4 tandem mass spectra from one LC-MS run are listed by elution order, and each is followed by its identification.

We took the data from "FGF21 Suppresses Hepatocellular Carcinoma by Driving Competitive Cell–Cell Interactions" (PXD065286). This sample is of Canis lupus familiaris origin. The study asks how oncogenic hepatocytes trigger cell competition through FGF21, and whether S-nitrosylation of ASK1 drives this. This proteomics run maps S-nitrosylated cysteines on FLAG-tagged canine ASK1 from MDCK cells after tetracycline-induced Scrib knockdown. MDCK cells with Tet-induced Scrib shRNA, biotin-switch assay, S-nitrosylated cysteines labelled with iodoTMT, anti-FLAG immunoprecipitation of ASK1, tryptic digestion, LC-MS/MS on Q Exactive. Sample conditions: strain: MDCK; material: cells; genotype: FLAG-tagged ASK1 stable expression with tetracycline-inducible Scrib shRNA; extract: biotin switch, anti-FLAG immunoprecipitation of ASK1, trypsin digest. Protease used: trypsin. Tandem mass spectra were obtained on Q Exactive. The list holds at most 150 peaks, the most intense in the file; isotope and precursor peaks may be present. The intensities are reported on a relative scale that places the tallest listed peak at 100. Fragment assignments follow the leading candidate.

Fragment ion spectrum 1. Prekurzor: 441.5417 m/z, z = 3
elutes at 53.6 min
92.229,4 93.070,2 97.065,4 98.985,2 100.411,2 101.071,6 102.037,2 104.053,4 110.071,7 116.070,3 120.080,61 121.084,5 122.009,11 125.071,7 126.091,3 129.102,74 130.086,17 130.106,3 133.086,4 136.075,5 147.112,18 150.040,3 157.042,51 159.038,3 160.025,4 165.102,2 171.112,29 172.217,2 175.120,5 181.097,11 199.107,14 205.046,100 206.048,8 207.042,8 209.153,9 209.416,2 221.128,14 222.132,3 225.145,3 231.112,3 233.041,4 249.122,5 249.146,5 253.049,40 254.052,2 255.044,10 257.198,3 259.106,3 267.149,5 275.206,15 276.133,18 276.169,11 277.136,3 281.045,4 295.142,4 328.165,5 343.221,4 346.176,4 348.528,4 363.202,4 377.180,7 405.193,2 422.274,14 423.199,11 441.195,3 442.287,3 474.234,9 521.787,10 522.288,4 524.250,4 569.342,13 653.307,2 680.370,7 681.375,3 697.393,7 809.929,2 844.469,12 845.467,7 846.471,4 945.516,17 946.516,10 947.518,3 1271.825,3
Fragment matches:
y1: 147.112
y2: 275.206
y3: 422.274
y4: 569.342
y6: 844.469
y7: 945.516
y8++: 521.787
b2: 281.045
y1-H2O: 129.102
y1-NH3: 130.086
y2-H2O: 257.198
y5-NH3: 680.370
a1: 122.009
a2: 253.049
internal PTF-H2O: 328.165
internal PTF: 346.176
internal TFQ: 377.180
internal FQF: 423.199
internal PTFQ: 474.234
internal TFQF: 524.250
Q immonium: 101.071
M immonium: 104.053
F immonium: 120.080
F immonium isotope: 121.084
y1-H2O isotope: 130.106
a2 isotope: 254.052
y8++ isotope: 522.288
y5-NH3 isotope: 681.375
y6 isotope: 845.467
y6 2nd isotope: 846.471
y7 isotope: 946.516
y7 2nd isotope: 947.518
Best match: C[+45.9877]MPTFQFFKK
Chance of being right: 90%
Neutral mass: 1321.603 Da

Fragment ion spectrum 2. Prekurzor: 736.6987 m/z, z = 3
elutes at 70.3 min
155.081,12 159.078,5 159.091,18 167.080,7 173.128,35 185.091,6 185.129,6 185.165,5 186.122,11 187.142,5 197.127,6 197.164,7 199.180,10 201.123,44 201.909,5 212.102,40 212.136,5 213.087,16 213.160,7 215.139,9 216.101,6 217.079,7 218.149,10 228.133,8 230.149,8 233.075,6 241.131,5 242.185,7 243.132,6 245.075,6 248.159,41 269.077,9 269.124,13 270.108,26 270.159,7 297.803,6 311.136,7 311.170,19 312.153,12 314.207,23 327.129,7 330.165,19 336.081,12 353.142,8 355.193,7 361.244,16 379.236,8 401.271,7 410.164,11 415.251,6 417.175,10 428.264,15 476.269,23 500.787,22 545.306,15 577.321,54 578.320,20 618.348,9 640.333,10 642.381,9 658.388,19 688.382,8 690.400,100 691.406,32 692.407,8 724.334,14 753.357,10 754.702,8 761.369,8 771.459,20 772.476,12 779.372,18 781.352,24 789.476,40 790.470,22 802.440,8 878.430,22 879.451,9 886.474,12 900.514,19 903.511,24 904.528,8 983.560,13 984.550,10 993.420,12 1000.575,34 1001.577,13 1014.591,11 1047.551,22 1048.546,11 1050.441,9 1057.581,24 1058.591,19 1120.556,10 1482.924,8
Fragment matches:
y2: 248.159
y3: 361.244
y4: 476.269
y5: 577.321
y6: 690.400
y7: 789.476
y8: 903.511
y9: 1000.575
y9++: 500.787
y10: 1057.581
b2: 242.185
b3: 428.264
b5: 724.334
b6: 781.352
b8: 993.420
b9: 1050.441
y2-H2O: 230.149
y7-H2O: 771.459
y8-NH3: 886.474
a6: 753.357
internal GP: 155.081
internal GT: 159.078
internal PD-CO: 185.091
internal VL-CO: 185.165
internal LT-CO: 187.142
internal LT-H2O: 197.127
internal PN: 212.102
internal PD: 213.087
internal VL: 213.160
internal LT: 215.139
internal TD: 217.079
internal GPN: 269.124
internal GPD: 270.108
internal PNV: 311.170
internal LTD-H2O: 312.153
internal VLT: 314.207
internal GPDG: 327.129
internal LTD: 330.165
internal WC[+45.9877]: 336.081
internal FGPD: 417.175
W immonium: 159.091
y5 isotope: 578.320
y6 isotope: 691.406
y6 2nd isotope: 692.407
y9 isotope: 1001.577
y10 isotope: 1058.591
Best match: KIWC[+45.9877]FGPDGTGPNVLTDITK
Chance of being right: 90%
From protein: Elongation factor 2 (EEF2, A0A8C0MEW3); Taxon: Canis lupus; Neutral mass: 2207.074 Da

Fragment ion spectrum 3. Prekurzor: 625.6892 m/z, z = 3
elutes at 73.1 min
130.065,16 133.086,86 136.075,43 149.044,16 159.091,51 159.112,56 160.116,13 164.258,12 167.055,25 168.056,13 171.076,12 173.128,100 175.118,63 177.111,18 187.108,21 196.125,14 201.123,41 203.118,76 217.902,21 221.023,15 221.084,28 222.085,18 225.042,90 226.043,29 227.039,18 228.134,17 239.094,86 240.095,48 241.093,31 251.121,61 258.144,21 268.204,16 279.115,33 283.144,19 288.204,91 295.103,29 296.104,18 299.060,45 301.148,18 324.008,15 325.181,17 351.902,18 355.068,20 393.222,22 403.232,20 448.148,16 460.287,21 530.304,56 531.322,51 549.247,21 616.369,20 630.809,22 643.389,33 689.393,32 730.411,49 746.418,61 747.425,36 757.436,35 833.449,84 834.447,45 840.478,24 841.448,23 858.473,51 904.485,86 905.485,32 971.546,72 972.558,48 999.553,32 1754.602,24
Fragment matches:
y1: 175.118
y2: 288.204
y4: 460.287
y5: 531.322
y7: 689.393
y8: 746.418
y9: 833.449
y10: 904.485
b2: 201.123
y11-H2O: 999.553
b9-H2O: 840.478
a2: 173.128
internal GLS: 258.144
y8 isotope: 747.425
y9 isotope: 834.447
y10 isotope: 905.485
Best match: SLTSVGLSLLASGGTATALR
Chance of being right: 90%
Calculated mass: 1874.0473 Da; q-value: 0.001; From protein: Bifunctional purine biosynthesis protein ATIC (ATIC, A0A8I3PLT1); Taxon: Canis lupus; Neutral mass: 1874.046 Da

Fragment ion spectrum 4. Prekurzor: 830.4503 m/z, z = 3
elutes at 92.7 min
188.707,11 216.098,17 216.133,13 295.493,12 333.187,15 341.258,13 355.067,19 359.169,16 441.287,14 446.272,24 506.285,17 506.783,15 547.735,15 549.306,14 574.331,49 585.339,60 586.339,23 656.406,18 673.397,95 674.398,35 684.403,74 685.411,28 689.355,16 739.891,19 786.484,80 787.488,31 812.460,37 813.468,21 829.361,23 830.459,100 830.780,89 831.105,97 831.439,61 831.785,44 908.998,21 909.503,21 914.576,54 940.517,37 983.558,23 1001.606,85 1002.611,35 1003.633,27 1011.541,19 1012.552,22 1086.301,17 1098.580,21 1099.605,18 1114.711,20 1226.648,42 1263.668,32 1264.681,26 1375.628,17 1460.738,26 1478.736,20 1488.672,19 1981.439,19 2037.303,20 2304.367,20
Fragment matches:
y3: 333.187
y4: 446.272
y5: 574.331
y6: 673.397
y7: 786.484
y8: 914.576
y9: 1001.606
y10: 1114.711
y11: 1263.668
y13++: 739.891
b3: 359.169
b5: 585.339
b6: 684.403
b7: 812.460
b8: 940.517
b9: 1011.541
b9++: 506.285
b10: 1098.580
b11: 1226.648
b12: 1375.628
a6: 656.406
a9: 983.558
internal SQ: 216.098
internal SK: 216.133
b9++ isotope: 506.783
b5 isotope: 586.339
y6 isotope: 674.398
b6 isotope: 685.411
y7 isotope: 787.488
b7 isotope: 813.468
y9 isotope: 1002.611
b9 isotope: 1012.552
y11 isotope: 1264.681
Best match: SRDLLVQQASQC[+45.9877]LSKLVQIASR
Chance of being right: 90%
From protein: Heterogeneous nuclear ribonucleoprotein U-like protein 2 (HNRNPUL2, A0A8C0T321); Taxon: Canis lupus; Neutral mass: 2488.329 Da